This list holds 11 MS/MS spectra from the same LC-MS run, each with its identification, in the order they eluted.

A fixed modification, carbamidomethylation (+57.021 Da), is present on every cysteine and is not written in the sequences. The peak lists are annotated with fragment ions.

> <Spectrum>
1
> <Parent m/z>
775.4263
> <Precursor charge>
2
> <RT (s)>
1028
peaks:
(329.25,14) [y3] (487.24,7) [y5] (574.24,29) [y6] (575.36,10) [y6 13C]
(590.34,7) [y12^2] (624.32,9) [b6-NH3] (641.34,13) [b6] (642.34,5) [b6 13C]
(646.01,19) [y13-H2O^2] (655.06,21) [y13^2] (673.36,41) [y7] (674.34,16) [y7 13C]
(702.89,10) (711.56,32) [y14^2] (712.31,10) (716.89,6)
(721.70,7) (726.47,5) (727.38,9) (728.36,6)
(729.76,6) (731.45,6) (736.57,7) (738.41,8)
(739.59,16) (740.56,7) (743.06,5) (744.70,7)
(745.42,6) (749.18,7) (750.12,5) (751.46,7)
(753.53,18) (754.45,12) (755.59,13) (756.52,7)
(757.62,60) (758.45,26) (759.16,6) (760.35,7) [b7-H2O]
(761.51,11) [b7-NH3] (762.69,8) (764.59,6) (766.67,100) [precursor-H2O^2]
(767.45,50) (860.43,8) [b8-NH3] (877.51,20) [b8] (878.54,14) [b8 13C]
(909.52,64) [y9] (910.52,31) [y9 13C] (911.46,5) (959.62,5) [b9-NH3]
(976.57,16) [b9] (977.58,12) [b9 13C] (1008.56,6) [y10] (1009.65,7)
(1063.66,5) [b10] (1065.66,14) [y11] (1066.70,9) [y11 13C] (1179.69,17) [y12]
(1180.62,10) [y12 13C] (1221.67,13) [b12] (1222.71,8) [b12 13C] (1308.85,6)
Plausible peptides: {"KLENGVHVVSGTPGR": 0.99}
Modified residues: none
Theoretical neutral mass: 1548.8372 Da
Error: +0.5 ppm
Share of listed intensity explained: 62%
Measured neutral mass: 1548.838 Da

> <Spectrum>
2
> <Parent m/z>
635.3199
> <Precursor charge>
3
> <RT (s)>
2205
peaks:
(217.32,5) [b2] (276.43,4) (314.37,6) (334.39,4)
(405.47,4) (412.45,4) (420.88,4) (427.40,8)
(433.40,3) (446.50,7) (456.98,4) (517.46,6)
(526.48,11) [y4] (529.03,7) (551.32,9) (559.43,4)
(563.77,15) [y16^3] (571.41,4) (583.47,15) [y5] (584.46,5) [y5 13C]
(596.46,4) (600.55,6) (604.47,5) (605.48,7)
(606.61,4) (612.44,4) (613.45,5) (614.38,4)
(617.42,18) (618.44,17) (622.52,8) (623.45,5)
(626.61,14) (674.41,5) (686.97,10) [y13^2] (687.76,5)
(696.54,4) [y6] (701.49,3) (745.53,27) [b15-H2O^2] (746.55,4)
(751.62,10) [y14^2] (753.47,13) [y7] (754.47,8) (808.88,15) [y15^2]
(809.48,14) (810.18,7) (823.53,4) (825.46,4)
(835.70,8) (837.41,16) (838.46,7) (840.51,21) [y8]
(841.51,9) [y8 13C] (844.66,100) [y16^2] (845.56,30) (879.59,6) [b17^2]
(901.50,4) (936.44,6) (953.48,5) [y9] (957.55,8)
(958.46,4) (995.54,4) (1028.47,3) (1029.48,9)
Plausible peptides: {"SEADEYKAGLSGLGEHIK": 0.99}
Modified residues: none
Theoretical neutral mass: 1902.9323 Da
Error: +2.9 ppm
Share of listed intensity explained: 45%
Measured neutral mass: 1902.938 Da

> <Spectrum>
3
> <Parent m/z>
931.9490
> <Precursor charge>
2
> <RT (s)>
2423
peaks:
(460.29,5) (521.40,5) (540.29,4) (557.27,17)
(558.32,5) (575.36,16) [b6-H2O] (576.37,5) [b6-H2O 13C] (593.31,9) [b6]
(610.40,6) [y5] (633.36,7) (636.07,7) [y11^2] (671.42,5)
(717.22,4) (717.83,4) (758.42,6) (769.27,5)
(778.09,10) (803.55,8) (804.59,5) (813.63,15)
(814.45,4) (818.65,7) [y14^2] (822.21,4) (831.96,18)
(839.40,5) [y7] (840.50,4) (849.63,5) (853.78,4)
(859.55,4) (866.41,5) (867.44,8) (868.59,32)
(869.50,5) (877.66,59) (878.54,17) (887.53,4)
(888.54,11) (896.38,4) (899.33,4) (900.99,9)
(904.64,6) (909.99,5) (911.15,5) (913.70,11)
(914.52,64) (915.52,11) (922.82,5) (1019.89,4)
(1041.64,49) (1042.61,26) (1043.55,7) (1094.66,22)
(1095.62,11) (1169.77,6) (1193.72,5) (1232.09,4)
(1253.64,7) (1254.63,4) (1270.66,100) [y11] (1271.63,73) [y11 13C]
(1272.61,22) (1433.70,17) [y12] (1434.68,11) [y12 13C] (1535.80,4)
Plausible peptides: {"GVATTYPGNYTQYVNSK": 0.90}
Modified residues: none
Theoretical neutral mass: 1861.8846 Da
Error: -0.6 ppm
Share of listed intensity explained: 30%
Measured neutral mass: 1861.883 Da

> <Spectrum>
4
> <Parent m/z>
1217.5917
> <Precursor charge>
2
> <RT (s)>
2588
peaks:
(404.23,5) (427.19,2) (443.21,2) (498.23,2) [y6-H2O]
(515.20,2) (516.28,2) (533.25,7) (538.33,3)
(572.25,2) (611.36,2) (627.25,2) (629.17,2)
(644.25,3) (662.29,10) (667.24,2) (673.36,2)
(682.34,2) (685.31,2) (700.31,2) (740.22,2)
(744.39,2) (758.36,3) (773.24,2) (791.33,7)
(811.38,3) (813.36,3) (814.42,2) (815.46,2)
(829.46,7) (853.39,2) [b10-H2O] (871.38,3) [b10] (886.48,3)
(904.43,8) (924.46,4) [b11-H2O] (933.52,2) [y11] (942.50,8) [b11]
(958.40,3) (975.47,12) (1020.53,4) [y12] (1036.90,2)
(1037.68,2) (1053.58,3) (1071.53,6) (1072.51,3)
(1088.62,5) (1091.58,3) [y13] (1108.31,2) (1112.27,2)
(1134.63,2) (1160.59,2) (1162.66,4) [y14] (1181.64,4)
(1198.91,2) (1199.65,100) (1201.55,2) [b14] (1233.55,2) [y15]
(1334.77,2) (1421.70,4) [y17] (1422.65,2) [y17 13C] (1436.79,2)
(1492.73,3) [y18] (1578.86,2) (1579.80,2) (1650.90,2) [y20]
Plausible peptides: {"VSDAPAAATSAASTAAASTASASAAAAGR": 0.90}
Modified residues: none
Theoretical neutral mass: 2433.1732 Da
Error: -1.8 ppm
Share of listed intensity explained: 15%
Measured neutral mass: 2433.169 Da

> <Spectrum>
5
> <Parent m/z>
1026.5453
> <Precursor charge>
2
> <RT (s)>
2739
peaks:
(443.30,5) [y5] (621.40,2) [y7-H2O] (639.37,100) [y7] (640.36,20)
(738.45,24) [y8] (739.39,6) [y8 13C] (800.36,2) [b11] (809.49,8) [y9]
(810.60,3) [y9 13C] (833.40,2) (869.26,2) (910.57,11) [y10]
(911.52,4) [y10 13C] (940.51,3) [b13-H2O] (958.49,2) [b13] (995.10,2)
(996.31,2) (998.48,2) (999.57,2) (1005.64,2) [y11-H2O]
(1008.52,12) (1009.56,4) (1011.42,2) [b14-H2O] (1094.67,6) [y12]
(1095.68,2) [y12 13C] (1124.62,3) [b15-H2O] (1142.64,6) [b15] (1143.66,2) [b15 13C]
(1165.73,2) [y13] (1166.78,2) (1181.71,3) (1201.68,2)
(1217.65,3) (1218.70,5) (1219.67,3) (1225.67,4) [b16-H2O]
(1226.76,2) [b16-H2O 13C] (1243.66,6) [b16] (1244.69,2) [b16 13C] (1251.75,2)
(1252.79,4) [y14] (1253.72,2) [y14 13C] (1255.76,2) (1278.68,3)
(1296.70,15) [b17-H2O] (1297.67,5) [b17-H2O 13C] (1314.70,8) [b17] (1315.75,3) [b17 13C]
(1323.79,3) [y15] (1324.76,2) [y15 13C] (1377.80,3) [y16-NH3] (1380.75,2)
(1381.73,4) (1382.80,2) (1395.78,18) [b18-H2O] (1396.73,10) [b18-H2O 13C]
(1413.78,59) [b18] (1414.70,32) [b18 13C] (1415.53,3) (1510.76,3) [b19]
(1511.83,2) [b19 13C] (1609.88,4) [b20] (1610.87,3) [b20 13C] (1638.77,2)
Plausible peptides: {"AAAGAASASAASAALTAVPVGPGGR": 0.90}
Modified residues: none
Theoretical neutral mass: 2051.0760 Da
Error: +0.0 ppm
Share of listed intensity explained: 82%
Measured neutral mass: 2051.076 Da

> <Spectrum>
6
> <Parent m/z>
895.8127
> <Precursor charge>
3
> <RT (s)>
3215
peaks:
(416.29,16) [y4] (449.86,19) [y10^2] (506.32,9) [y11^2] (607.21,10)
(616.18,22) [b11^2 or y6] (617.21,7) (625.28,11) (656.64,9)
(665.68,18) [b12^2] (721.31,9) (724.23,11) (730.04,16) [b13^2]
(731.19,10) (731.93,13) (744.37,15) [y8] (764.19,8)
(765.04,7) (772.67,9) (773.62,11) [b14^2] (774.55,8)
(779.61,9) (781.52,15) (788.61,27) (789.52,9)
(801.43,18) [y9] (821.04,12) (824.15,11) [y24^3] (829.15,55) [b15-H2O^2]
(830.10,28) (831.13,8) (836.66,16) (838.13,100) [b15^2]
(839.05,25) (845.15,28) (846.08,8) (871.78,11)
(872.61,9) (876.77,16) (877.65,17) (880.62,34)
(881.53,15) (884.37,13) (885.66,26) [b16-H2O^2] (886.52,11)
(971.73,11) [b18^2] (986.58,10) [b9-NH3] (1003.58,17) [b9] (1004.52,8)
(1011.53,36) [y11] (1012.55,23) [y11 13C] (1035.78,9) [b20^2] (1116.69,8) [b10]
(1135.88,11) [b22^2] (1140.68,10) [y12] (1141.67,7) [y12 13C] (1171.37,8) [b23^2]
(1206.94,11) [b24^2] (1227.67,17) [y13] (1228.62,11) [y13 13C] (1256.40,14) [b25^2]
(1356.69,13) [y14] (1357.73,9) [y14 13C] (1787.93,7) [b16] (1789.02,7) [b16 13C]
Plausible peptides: {"QSLHDPLLVLNVESELPGGAAEAAVR": 0.99}
Modified residues: none
Theoretical neutral mass: 2684.4133 Da
Error: +1.1 ppm
Share of listed intensity explained: 57%
Measured neutral mass: 2684.416 Da

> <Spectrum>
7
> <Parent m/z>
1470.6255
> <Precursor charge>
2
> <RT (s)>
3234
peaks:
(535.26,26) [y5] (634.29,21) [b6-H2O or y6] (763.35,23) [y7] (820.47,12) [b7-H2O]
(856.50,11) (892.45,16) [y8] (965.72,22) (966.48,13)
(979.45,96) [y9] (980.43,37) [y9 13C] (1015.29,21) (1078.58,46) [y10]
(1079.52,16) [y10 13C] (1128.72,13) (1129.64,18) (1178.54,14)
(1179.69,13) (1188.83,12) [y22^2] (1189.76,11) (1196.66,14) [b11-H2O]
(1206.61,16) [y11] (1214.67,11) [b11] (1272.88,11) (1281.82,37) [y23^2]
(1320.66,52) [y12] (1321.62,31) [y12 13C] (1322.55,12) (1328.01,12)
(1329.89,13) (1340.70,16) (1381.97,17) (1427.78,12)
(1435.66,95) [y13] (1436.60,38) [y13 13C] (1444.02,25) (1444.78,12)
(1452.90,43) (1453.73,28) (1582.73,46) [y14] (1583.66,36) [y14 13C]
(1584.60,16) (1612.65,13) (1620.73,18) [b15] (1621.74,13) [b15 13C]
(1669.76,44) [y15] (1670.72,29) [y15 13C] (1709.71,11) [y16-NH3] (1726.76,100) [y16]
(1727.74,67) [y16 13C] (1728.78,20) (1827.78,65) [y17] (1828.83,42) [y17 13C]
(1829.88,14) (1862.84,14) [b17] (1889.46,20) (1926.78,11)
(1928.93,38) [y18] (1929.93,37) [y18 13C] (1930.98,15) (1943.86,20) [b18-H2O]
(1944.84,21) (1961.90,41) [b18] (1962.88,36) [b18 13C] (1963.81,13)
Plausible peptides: {"SGAYWSWSSTTGSFDNQVSEEVADDSK": 0.99}
Modified residues: none
Theoretical neutral mass: 2939.2370 Da
Error: -0.2 ppm
Share of listed intensity explained: 72%
Measured neutral mass: 2939.236 Da

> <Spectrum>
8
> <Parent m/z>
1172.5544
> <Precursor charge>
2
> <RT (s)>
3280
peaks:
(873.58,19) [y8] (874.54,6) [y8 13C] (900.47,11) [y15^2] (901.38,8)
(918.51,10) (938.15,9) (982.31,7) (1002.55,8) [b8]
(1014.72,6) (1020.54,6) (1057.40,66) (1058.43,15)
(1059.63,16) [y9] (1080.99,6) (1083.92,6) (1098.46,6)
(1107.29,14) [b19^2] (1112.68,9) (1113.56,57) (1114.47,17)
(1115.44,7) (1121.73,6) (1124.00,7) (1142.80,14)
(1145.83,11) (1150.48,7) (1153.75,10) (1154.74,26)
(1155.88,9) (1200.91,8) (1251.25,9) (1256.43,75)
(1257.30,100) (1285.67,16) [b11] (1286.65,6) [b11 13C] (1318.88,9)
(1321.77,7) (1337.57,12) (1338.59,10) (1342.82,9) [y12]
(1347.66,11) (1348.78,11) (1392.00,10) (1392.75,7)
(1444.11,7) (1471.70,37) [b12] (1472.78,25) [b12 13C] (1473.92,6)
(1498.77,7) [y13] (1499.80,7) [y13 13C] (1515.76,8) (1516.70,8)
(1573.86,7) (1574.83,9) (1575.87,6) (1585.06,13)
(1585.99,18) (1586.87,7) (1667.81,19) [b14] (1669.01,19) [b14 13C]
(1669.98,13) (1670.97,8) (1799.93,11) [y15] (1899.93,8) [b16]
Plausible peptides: {"TNETVWDRPADWPVTMQGQI": 0.99}
Modified residues: none
Theoretical neutral mass: 2343.0954 Da
Error: -0.5 ppm
Share of listed intensity explained: 25%
Measured neutral mass: 2343.094 Da

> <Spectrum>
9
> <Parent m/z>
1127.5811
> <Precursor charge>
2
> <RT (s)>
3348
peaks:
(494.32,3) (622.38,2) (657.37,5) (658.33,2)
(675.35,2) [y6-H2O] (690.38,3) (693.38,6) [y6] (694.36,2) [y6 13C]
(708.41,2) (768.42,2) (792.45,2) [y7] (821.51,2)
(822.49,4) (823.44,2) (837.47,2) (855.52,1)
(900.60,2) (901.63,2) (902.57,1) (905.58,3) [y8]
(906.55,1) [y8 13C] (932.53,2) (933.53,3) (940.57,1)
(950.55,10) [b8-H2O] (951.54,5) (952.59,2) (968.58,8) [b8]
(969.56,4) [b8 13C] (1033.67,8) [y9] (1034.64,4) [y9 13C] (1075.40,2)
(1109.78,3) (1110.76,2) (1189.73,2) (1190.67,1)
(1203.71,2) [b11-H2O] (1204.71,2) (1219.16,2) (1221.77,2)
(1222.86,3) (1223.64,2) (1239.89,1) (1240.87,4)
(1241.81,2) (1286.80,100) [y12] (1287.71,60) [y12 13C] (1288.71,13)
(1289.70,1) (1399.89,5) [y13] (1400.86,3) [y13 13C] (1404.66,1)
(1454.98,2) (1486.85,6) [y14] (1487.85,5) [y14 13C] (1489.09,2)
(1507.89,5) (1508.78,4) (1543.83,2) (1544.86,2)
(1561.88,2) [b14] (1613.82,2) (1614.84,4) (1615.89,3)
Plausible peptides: {"LESYFQSIPGVQLVACSTVR": 0.99}
Modified residues: only the fixed ones
Theoretical neutral mass: 2253.1464 Da
Error: +0.6 ppm
Share of listed intensity explained: 67%
Measured neutral mass: 2253.148 Da

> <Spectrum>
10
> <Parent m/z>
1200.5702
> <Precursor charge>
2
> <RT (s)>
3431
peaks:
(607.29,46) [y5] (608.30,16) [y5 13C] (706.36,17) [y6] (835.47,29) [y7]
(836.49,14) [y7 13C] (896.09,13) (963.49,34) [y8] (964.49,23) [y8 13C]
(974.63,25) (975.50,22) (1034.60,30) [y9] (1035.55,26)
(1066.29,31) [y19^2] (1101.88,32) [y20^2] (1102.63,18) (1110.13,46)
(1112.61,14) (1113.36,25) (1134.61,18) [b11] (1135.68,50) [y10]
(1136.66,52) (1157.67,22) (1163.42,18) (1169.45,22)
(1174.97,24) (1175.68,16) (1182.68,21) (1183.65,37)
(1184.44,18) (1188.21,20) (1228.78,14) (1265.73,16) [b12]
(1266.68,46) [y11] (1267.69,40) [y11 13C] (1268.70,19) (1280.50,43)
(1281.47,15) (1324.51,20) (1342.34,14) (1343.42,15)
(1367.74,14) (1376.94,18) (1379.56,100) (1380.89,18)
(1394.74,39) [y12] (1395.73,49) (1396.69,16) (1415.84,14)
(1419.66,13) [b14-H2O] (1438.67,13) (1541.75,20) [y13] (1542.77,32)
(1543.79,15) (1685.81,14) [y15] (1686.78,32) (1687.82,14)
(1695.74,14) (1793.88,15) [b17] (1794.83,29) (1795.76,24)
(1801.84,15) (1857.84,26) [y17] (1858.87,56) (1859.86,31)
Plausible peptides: {"VVACIGDGSFQMTAQEVSTMLR": 0.99}
Modified residues: only the fixed ones
Theoretical neutral mass: 2399.1283 Da
Error: -1.0 ppm
Share of listed intensity explained: 35%
Measured neutral mass: 2399.126 Da

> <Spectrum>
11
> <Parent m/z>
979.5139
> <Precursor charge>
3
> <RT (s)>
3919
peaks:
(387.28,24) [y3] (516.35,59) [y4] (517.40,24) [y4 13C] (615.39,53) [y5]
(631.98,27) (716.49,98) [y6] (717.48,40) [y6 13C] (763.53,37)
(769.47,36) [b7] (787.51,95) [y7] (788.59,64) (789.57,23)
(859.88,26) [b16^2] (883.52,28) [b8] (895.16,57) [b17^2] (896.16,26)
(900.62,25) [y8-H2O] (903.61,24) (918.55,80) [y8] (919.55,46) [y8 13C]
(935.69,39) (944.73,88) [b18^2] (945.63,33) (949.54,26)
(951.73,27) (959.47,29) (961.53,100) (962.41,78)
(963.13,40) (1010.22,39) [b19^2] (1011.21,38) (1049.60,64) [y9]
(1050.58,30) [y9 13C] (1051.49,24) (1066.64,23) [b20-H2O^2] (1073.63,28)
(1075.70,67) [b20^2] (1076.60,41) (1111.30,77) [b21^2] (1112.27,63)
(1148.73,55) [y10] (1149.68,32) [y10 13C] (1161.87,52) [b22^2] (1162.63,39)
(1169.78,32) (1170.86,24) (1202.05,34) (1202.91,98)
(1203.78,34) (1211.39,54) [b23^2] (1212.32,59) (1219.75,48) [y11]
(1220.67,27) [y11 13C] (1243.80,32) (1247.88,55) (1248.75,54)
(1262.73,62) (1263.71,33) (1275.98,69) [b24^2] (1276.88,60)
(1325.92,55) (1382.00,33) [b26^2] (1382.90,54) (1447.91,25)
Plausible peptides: {"DESKIPVNPFTAGVYVAVMMATVEVLR": 0.90}
Modified residues: none
Theoretical neutral mass: 2935.5187 Da
Error: +0.4 ppm
Share of listed intensity explained: 49%
Measured neutral mass: 2935.520 Da

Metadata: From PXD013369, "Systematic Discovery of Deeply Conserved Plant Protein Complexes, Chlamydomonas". Organism(s): Chlamydomonas reinhardtii. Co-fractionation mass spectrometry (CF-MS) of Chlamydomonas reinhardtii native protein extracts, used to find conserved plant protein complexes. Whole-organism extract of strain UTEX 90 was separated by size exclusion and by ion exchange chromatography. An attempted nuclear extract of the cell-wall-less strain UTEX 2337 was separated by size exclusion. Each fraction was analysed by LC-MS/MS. Conditions of this sample: run type: fraction series; material: whole cells; fraction: 50. The enzyme used for digestion was trypsin. Fragmentation was carried out by CID. Low-resolution MS/MS; allow 0.5 m/z on fragment masses.